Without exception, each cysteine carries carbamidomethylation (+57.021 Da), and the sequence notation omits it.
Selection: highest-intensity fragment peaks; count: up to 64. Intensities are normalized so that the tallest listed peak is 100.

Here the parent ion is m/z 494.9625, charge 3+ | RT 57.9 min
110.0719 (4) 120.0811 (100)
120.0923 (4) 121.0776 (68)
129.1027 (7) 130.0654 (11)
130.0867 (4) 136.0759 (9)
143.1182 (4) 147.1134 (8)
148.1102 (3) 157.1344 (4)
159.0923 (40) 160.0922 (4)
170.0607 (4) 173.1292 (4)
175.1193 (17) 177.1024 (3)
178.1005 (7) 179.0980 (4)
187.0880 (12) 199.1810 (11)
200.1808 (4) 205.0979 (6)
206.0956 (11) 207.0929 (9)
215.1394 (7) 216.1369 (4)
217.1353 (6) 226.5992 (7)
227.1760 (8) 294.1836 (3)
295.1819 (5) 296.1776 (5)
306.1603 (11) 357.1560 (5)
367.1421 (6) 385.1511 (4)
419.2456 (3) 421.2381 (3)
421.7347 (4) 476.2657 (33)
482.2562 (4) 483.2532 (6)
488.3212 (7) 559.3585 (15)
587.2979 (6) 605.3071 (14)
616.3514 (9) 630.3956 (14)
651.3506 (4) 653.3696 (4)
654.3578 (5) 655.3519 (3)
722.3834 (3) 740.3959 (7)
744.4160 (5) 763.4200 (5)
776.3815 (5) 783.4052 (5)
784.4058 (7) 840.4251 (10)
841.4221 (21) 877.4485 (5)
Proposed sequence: VPAGVSGTALAASLLR (prob. 90%)
Mods: none; Bond coverage: 5 of 15
Peaks accounted for:
175.1193: y1
559.3585: y5
630.3956: y6
488.3212: y4
740.3959: b9
651.3506: b8-H2O
722.3834: b9-H2O

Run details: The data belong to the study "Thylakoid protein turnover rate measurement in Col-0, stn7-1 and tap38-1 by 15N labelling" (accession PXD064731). Sample origin: Arabidopsis thaliana. Sample conditions: strain: Col-0; genotype: wild type; treatment: 15N metabolic labelling. The protease used was trypsin. Peptides were fragmented with HCD and the spectra were recorded on Orbitrap Exploris 240.